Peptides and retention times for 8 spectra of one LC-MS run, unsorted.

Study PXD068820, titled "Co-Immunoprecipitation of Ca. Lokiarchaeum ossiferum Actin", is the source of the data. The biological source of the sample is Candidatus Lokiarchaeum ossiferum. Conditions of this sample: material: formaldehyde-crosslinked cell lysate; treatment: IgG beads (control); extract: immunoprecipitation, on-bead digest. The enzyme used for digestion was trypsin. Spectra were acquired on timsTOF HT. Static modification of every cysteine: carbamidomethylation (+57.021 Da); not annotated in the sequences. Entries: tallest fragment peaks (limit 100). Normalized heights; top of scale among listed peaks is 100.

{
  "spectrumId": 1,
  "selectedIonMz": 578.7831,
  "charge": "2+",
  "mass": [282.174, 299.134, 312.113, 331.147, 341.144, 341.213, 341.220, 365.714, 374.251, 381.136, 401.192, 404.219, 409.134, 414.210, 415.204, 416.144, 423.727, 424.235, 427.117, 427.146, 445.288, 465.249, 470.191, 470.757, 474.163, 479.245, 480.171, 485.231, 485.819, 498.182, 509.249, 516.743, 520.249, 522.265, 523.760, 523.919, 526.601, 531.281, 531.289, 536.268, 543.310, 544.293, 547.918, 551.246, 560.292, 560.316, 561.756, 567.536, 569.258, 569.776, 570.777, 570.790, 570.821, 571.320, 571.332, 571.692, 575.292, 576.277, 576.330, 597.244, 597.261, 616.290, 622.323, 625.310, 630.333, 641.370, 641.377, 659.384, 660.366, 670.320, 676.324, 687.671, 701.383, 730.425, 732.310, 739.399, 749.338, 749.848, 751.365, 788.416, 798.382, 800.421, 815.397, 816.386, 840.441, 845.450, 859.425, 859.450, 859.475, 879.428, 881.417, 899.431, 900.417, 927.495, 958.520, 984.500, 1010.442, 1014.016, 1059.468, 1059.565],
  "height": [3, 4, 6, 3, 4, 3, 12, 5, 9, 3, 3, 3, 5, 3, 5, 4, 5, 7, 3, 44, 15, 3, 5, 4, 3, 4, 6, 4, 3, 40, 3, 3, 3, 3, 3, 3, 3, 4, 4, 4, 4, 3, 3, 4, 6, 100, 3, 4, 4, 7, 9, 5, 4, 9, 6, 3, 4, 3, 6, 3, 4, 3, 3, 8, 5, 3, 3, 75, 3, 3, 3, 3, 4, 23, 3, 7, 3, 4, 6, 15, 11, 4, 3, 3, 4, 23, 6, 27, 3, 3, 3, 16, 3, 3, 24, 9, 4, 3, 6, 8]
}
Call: [Gln->pyro-Glu]-QAEDAVDAARK
P(correct): 99%
Other contenders: -
Peak annotations:
m/z 365.714: y7^2
m/z 374.251: y3
m/z 409.134: b4-18
m/z 414.210: int. DAAR
m/z 427.146: b4
m/z 445.288: y4
m/z 470.191: a5
m/z 480.171: b5-18
m/z 498.182: b5
m/z 560.316: y5
m/z 569.258: a6
m/z 569.776: precursor-18^2
m/z 597.244: b6
m/z 641.370: y6-18
m/z 659.384: y6
m/z 730.425: y7
m/z 845.450: y8
m/z 1010.442: b10
tR = 22.6 min

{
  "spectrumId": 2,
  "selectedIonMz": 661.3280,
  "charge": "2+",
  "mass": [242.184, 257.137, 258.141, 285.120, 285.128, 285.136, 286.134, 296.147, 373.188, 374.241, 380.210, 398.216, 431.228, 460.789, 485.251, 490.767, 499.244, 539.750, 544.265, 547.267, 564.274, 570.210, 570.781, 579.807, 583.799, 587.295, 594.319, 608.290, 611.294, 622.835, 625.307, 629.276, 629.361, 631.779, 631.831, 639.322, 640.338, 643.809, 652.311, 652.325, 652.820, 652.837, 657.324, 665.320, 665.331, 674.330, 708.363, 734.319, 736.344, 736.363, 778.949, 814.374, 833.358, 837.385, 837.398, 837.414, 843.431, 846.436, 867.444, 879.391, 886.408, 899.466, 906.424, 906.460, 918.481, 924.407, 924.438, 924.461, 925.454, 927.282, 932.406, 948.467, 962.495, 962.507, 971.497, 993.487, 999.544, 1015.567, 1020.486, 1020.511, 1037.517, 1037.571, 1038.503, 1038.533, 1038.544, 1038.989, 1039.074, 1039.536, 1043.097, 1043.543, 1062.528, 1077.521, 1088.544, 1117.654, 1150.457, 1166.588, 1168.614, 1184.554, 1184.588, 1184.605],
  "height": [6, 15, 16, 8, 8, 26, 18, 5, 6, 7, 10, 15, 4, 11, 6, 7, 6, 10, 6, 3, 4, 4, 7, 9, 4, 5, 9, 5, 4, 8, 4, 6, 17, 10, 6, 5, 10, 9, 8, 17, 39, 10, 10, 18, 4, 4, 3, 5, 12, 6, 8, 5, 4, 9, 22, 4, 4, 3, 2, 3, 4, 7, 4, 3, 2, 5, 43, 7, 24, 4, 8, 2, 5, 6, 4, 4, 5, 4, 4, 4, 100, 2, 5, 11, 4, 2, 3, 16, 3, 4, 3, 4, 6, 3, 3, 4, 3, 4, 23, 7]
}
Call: HFLSTATTSNSR
P(correct): 99%
Other contenders: -
Peak annotations:
m/z 257.137: a2
m/z 285.136: b2
m/z 380.210: b3-18
m/z 398.216: b3
m/z 485.251: b4
m/z 564.274: y5
m/z 583.799: y11-18^2
m/z 639.322: b6-18
m/z 652.325: precursor-18^2
m/z 652.820: precursor-17^2
m/z 657.324: b6
m/z 665.320: y6
m/z 736.363: y7
m/z 837.414: y8
m/z 906.424: y9-18
m/z 924.438: y9
m/z 1020.486: y10-17
m/z 1037.517: y10
m/z 1166.588: y11-18
m/z 1184.588: y11
tR = 21.5 min

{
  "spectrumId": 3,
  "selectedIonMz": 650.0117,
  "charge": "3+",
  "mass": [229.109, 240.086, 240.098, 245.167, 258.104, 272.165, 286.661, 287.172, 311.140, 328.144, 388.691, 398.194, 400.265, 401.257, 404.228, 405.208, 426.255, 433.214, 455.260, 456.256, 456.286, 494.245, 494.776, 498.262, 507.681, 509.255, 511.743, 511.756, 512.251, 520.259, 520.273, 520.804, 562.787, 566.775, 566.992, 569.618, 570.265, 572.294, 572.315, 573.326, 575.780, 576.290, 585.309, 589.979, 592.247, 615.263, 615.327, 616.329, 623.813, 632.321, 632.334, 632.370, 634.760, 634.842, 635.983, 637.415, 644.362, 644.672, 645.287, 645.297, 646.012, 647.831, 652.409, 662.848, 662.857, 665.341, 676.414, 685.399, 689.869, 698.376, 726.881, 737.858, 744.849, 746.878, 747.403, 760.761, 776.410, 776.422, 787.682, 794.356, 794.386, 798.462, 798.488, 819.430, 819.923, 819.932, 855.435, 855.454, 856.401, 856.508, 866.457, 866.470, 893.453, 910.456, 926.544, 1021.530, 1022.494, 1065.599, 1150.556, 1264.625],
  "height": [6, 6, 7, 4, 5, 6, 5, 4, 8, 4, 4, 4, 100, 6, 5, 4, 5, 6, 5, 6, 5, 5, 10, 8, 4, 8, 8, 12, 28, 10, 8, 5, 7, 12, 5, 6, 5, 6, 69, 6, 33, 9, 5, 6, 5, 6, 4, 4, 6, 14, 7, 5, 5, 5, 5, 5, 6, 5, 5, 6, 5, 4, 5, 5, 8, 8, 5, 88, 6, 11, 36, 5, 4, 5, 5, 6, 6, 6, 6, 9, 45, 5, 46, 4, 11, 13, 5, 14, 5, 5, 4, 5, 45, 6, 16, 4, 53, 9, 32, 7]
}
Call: YFRPTEVEQLLGDPRK
P(correct): 99%
Other contenders: -
Peak annotations:
m/z 286.661: y5^2
m/z 311.140: b2
m/z 388.691: b6-18^2
m/z 400.265: y3
m/z 455.260: y8-17^2
m/z 498.262: y4-17
m/z 511.756: b8^2
m/z 566.775: b9-18^2
m/z 572.315: y5
m/z 575.780: b9^2
m/z 623.813: b10-17^2
m/z 632.321: b10^2
m/z 665.341: b5
m/z 685.399: y6
m/z 794.386: b6
m/z 798.488: y7
m/z 893.453: b7
m/z 926.544: y8
m/z 1022.494: b8
m/z 1150.556: b9
tR = 45.8 min

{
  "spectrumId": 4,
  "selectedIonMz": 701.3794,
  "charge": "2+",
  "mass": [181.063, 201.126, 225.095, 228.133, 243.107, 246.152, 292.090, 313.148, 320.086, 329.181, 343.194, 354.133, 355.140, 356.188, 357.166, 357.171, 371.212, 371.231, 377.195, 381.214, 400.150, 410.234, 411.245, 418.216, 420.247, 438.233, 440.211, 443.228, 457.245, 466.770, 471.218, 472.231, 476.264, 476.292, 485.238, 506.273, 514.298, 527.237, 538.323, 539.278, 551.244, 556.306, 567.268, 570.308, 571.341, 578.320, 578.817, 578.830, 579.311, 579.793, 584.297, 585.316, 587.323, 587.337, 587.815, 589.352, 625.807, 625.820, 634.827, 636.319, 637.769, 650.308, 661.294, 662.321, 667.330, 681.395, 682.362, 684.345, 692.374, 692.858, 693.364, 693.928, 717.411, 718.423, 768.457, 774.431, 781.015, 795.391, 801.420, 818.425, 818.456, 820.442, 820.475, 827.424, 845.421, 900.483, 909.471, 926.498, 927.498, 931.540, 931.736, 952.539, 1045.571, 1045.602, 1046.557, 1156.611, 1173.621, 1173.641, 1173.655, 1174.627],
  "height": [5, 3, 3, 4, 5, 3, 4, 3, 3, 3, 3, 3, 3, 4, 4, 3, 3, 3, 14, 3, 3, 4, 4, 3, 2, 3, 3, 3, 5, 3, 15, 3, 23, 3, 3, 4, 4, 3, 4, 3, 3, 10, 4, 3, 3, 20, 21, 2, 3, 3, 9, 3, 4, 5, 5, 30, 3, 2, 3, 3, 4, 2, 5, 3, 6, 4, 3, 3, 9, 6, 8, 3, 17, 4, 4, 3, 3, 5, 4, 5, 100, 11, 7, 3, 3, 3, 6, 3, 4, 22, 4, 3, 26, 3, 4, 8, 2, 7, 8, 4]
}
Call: VEQNITQLVMAR
P(correct): 99%
Other contenders: -
Peak annotations:
m/z 201.126: a2
m/z 228.133: int. NI
m/z 243.107: int. QN
m/z 246.152: y2
m/z 329.181: a3
m/z 343.194: int. ITQ
m/z 357.171: b3
m/z 377.195: y3
m/z 471.218: b4
m/z 476.264: y4
m/z 485.238: int. EQNI
m/z 514.298: y9-18^2
m/z 556.306: a5
m/z 567.268: b5-17
m/z 578.320: y10-18^2
m/z 578.817: y10-17^2
m/z 584.297: b5
m/z 587.323: y10^2
m/z 589.352: y5
m/z 667.330: b6-18
m/z 692.374: precursor-18^2
m/z 692.858: precursor-17^2
m/z 693.364: precursor-17^2 isotope
m/z 717.411: y6
m/z 795.391: b7-18
m/z 801.420: y7-17
m/z 818.456: y7
m/z 909.471: b8-17
m/z 926.498: b8
m/z 931.540: y8
m/z 1045.571: y9
m/z 1156.611: b10
m/z 1173.641: y10
tR = 44.9 min

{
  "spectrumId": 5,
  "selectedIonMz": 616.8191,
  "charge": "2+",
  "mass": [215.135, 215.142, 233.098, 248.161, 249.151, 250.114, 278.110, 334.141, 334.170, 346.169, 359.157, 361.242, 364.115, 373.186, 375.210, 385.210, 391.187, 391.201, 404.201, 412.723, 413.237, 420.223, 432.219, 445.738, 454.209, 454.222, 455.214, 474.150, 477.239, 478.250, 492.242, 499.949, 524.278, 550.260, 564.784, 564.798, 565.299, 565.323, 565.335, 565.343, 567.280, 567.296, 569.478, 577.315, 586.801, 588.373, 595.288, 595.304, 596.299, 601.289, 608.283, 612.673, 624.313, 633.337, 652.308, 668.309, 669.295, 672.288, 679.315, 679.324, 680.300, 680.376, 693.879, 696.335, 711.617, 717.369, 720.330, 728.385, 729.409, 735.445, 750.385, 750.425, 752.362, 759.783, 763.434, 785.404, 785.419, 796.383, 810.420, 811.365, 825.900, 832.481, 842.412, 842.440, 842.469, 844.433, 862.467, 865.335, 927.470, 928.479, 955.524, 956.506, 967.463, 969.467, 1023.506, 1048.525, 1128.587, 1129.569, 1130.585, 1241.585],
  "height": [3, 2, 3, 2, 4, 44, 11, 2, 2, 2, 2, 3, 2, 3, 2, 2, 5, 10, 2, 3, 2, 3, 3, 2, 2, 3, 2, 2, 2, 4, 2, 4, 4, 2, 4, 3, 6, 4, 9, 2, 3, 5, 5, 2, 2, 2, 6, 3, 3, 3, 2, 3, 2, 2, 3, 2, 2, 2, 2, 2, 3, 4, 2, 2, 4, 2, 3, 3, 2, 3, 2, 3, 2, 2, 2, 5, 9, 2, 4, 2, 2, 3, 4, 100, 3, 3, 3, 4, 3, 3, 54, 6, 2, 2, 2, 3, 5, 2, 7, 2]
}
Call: NYIGGYGFITK
P(correct): 99%
Other contenders: -
Peak annotations:
m/z 248.161: y2
m/z 250.114: a2
m/z 278.110: b2
m/z 361.242: y3
m/z 373.186: b3-18
m/z 391.201: b3
m/z 412.723: y8-18^2
m/z 565.335: y5
m/z 668.309: b6
m/z 728.385: y6
m/z 785.419: y7
m/z 842.440: y8
m/z 955.524: y9
m/z 967.463: b9-18
tR = 42.9 min

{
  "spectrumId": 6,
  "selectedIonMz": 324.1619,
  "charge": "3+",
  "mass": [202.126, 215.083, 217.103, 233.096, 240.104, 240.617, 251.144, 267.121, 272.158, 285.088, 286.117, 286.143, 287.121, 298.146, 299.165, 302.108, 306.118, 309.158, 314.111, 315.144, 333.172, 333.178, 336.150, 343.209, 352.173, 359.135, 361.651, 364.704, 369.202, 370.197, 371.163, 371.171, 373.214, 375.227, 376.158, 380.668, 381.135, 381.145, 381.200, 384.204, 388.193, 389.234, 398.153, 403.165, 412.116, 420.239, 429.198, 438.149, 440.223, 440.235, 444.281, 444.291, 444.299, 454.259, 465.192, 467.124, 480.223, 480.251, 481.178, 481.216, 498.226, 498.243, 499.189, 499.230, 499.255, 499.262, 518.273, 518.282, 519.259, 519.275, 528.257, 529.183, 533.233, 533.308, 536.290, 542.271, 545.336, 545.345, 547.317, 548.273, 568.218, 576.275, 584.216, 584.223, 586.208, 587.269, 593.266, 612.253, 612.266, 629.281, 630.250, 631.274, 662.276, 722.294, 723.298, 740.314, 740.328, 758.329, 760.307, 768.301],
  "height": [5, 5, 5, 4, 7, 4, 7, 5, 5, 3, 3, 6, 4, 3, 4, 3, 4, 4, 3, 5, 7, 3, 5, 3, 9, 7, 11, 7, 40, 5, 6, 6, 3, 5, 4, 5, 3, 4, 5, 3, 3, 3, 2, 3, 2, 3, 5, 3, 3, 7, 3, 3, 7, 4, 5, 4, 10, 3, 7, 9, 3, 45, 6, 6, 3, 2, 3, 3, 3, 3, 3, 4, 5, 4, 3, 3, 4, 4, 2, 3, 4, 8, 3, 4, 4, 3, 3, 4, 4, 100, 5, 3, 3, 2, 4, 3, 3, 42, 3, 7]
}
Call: LVEMEHGR
P(correct): 98%
Other contenders: -
Peak annotations:
m/z 240.617: y4-18^2
m/z 315.144: y5^2
m/z 352.173: y3-17
m/z 369.202: y3
m/z 429.198: y7^2
m/z 480.223: y4-18
m/z 481.216: y4-17
m/z 498.243: y4
m/z 612.253: y5-17
m/z 629.281: y5
m/z 740.314: y6-18
m/z 758.329: y6
tR = 17.3 min

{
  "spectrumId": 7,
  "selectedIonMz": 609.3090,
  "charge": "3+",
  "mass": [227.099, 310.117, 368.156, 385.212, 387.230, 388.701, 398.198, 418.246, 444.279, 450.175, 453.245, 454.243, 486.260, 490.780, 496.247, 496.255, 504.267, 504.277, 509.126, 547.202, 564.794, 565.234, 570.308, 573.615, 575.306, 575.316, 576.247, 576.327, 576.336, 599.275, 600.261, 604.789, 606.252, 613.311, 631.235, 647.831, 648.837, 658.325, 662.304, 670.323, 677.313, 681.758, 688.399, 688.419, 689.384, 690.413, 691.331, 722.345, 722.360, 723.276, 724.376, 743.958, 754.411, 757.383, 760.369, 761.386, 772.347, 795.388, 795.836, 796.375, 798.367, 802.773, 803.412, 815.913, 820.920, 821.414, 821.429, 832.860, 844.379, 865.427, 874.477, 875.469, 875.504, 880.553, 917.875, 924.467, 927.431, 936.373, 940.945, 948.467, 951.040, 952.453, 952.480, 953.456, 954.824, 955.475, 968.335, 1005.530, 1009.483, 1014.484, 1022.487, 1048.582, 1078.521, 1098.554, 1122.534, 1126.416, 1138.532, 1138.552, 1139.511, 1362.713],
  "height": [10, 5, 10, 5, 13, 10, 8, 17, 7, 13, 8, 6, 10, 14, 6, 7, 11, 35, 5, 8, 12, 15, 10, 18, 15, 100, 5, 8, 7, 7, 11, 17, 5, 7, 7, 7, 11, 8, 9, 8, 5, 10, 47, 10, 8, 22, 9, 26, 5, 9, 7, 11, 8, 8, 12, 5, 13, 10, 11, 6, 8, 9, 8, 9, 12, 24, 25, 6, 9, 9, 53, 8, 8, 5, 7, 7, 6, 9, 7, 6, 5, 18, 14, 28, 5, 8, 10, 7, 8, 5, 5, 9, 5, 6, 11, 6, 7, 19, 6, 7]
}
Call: KYGFPEVMWIASIER
P(correct): 99%
Other contenders: -
Peak annotations:
m/z 486.260: y4-18
m/z 496.255: b4
m/z 504.277: y4
m/z 575.306: b5-18
m/z 575.316: y5
m/z 688.399: y6
m/z 722.345: b6
m/z 803.412: b7-18
m/z 821.414: b7
m/z 874.477: y7
m/z 924.467: a8
m/z 952.453: b8
m/z 1005.530: y8
m/z 1138.532: b9
tR = 59.9 min

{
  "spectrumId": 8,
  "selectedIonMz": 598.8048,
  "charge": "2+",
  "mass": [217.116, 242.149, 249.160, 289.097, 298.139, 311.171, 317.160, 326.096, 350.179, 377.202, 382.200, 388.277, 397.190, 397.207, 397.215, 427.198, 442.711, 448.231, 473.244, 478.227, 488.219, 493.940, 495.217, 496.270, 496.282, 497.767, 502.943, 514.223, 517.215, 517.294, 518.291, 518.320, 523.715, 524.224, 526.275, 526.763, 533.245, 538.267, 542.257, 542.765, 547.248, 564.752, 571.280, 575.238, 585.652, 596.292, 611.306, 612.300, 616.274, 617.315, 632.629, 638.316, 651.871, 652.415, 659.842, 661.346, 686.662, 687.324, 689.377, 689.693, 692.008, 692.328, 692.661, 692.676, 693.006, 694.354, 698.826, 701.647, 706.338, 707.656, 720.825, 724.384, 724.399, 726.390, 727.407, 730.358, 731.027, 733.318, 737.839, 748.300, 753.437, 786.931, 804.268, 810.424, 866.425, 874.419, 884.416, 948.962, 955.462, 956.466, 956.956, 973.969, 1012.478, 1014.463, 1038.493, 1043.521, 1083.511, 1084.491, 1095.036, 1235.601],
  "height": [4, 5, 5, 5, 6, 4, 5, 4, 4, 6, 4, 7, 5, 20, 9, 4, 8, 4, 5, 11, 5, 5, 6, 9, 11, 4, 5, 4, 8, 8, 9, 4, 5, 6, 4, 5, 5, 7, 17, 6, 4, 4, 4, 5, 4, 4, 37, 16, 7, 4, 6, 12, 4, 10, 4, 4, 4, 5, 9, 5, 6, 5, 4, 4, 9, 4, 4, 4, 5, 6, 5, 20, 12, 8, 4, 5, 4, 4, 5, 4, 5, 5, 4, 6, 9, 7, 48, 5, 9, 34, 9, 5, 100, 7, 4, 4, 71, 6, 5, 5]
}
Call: IAGACIDVYSK
P(correct): 99%
Other contenders: -
Peak annotations:
m/z 217.116: y2-17
m/z 242.149: b3
m/z 289.097: int. GAC
m/z 397.207: y3
m/z 442.711: y7^2
m/z 478.227: y8^2
m/z 488.219: int. CIDV
m/z 496.282: y4
m/z 542.257: y10^2
m/z 611.306: y5
m/z 724.384: y6
m/z 884.416: y7
m/z 955.462: y8
m/z 1012.478: y9
m/z 1083.511: y10
tR = 33.2 min